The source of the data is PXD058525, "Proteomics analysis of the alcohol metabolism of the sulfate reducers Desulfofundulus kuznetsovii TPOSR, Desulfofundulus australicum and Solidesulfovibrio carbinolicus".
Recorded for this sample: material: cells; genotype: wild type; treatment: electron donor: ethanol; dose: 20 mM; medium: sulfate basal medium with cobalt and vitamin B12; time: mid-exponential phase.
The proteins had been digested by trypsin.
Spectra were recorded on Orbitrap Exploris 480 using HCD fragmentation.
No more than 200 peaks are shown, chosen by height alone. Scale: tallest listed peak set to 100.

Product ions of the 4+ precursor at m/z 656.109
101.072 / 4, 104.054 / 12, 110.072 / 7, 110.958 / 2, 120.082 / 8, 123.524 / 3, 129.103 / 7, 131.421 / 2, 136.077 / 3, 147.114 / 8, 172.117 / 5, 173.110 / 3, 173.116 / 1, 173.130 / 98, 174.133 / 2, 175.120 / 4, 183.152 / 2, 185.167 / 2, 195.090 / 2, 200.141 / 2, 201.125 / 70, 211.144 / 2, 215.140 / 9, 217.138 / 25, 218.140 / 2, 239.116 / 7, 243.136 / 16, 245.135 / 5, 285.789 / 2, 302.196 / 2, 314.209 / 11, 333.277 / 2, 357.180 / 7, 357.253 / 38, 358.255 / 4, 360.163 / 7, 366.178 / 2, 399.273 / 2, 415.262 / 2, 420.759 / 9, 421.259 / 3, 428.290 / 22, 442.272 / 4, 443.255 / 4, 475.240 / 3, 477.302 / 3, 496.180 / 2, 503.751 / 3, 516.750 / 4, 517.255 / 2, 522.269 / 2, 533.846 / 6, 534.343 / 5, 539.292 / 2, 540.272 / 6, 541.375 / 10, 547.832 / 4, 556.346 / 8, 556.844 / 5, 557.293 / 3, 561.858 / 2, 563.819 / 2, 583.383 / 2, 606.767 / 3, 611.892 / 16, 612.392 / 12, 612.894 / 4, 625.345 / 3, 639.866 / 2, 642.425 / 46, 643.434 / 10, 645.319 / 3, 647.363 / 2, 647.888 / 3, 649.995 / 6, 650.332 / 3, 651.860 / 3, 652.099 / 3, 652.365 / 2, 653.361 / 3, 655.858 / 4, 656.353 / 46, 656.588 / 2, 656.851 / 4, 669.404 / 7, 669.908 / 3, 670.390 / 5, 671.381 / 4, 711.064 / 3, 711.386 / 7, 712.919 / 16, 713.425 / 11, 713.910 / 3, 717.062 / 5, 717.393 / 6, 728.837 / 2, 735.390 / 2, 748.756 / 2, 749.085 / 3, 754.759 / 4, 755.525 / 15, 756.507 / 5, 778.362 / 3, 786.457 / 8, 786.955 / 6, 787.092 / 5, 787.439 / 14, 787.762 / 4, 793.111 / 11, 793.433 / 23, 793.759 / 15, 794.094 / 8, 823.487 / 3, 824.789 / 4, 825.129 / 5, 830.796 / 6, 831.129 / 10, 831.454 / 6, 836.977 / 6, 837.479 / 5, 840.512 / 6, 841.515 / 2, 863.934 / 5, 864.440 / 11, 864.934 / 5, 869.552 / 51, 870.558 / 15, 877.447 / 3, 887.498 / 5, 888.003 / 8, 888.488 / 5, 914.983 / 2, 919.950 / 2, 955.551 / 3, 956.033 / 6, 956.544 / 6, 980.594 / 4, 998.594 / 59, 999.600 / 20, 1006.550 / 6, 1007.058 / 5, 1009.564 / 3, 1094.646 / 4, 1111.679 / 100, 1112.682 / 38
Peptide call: MIDLHTHTTFSDGVLIPAELVRR
Certainty: 0.99
Mods: none
Elemental formula: C116H189N33O34S
Share of listed intensity explained: 23%
Bonds covered: 17 of 22
Protein match: PHP domain-containing protein (C3Y92_07795, A0A4P6HKI3)
Peak annotations: 175.12 y1+, 840.51 y7+, 420.76 y7++, 477.30 y8++, 533.85 y9++, 583.38 y10++, 611.89 y11++, 669.40 y12++, 712.92 y13++, 786.46 y14++, 836.98 y15++, 887.50 y16++, 956.03 y17++, 1006.55 y18++, 671.38 y18+++, 717.06 y19+++, 754.76 y20+++, 793.11 y21+++, 830.80 y22+++, 245.14 b2+, 360.16 b3+, 475.24 b8++, 728.84 b13++, 778.36 b14++, 823.49 y7-NH3+, 516.75 b9-H2O++, 217.14 a2+, 651.86 parent-NH3++++, 104.05 imm. M, 110.07 imm. H, 120.08 imm. F, 218.14 a2+ iso1, 421.26 y7++ iso1, 517.26 b9-H2O++ iso1, 534.34 y9++ iso1, 612.39 y11++ iso1, 612.89 y11++ iso2, 669.91 y12++ iso1, 713.43 y13++ iso1, 717.39 y19+++ iso1, 786.96 y14++ iso1, 831.13 y22+++ iso1, 837.48 y15++ iso1, 841.52 y7+ iso1, 888.00 y16++ iso1, 1007.06 y18++ iso1
Another precursor seems to contribute: TVLENITLAPIK (2+), giving 147.11 y1+, 201.13 b2+, 314.21 b3+, 357.25 y3+, 428.29 y4+, 443.26 b4+, 541.38 y5+, 642.43 y6+, 869.55 y8+, 955.55 b9+, 998.59 y9+, 1111.68 y10+